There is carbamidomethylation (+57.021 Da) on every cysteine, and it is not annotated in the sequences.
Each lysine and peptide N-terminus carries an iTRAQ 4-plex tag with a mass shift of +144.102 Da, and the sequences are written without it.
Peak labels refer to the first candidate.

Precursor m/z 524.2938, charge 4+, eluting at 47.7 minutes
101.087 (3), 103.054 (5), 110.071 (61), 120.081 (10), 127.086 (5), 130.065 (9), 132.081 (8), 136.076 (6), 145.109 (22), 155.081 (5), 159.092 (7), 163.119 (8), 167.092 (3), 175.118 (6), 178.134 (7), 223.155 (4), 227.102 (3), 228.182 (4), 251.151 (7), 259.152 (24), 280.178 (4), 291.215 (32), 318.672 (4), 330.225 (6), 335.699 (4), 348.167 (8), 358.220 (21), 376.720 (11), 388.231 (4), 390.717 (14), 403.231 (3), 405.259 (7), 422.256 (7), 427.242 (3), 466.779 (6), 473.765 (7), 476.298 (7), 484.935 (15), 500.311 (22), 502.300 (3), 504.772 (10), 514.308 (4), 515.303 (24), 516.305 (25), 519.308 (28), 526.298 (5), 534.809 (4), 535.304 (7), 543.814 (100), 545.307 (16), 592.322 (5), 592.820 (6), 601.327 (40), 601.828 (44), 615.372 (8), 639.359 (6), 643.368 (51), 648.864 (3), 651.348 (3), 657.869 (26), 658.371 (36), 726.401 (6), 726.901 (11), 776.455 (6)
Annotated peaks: {"y1": 291.215, "y2": 422.256, "y3": 519.308, "y5": 776.455, "y7^2": 466.779, "y8^2": 515.303, "y9^2": 543.814, "y10^2": 601.327, "y11^2": 657.869, "y12^2": 726.401, "b1": 259.152, "b2": 358.220, "b4": 643.368, "b5^2": 390.717, "b7^2": 504.772, "y9-H2O^2": 534.809, "y9-NH3^2": 535.304, "y10-H2O^2": 592.322, "y11-H2O^2": 648.864, "a2": 330.225, "a3": 516.305, "a4": 615.372, "int GP-CO": 127.086, "int GP": 155.081, "int HL-CO": 223.155, "int HL": 251.151, "immonium H": 110.071, "immonium W": 159.092, "cleaved tag": 145.109, "y10-H2O^2 M+1": 592.820, "y10^2 M+1": 601.828, "y11^2 M+1": 658.371}
Candidate peptides:
1. NVWVHLDGPGVTRPMK, 99%
Modified residues: only the fixed ones
Elemental formula: C89[13C]6H152N26[15N]2O23S
Calculated mass: 2093.1448 Da
Neutral mass: 2093.146 Da
Order taken from the database: W3-V4, G10-V11, T12-R13

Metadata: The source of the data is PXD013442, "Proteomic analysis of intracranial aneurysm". Sample: Homo sapiens. Cleavage enzyme: trypsin. Spectra from LTQ Orbitrap, fragmentation method HCD.